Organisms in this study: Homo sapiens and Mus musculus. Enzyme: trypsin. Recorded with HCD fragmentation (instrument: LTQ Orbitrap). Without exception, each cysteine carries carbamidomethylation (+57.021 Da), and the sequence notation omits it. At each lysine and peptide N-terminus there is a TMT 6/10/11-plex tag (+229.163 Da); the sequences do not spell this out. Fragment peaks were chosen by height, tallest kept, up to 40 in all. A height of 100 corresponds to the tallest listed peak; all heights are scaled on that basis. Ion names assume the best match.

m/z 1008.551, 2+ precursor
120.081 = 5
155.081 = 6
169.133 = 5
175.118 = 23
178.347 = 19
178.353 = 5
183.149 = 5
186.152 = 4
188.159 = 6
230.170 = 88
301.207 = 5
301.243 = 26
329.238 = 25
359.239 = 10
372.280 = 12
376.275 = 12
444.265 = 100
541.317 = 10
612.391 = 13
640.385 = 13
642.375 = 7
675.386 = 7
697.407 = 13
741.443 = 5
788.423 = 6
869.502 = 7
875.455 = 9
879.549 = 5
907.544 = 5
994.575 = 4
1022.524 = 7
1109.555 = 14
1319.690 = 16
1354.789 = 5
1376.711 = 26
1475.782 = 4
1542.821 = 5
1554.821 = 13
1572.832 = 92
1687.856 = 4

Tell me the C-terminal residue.
R = arginine.

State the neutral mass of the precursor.
By the relation M = (m/z − 1.00728) × 2, M is 2015.087 Da.

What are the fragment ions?
| m/z | ion |
|---|---|
| 175.118 | y1 +R |
| 359.239 | y3 +LA |
| 788.423 | y8 |
| 875.455 | y9 +S |
| 1022.524 | y10 +F |
| 1109.555 | y11 +S |
| 1319.690 | y13 +PL |
| 1376.711 | y14 +G |
| 1475.782 | y15 +V |
| 1572.832 | y16 +P |
| 1687.856 | y17 +D |
| 329.238 | b1 +V |
| 444.265 | b2 +D |
| 541.317 | b3 +P |
| 640.385 | b4 +V |
| 697.407 | b5 +G |
| 907.544 | b7 +PL |
| 994.575 | b8 +S |
| 1554.821 | y16-H2O |
| 301.243 | a1 |
| 612.391 | a4 |
| 879.549 | a7 |
| 155.081 | GP internal |
| 120.081 | imm. F |
| 230.170 | cleaved tag |

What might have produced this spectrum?
VDPVGPLSFSGGVSELAR - 0.99